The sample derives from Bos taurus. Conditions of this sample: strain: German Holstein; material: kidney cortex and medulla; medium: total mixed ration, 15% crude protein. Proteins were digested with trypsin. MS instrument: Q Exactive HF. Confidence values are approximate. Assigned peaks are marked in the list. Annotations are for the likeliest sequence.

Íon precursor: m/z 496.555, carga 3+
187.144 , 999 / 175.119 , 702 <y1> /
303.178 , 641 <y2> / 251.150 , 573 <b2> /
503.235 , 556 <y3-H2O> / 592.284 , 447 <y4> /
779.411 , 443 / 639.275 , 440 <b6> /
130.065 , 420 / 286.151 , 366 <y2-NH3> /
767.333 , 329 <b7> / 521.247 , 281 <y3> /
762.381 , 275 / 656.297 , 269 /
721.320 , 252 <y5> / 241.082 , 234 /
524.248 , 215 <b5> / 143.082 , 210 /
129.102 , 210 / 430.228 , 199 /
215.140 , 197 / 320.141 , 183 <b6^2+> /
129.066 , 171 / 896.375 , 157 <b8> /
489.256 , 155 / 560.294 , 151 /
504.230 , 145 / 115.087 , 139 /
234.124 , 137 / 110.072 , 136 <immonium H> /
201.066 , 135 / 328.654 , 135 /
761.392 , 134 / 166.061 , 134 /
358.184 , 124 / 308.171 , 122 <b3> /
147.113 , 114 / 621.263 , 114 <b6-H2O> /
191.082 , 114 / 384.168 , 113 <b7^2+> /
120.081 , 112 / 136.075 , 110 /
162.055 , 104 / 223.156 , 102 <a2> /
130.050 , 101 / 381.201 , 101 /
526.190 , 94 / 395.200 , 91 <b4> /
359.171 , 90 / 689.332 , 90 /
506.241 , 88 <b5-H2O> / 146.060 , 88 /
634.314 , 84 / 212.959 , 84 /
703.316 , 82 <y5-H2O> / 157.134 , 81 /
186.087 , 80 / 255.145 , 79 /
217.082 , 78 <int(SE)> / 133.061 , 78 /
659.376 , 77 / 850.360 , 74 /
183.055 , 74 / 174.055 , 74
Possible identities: {"LHGSEDQEAW(diox)QR": "very likely"}
Modifications: dioxidation on W10; Calculated monoisotopic mass: 1486.6437 Da; Intensity explained: 47%; Cleavages seen: 10 of 11; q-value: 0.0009; Protein match: Cytosol aminopeptidase (LAP3, P00727); Order taken from the database: L1-H2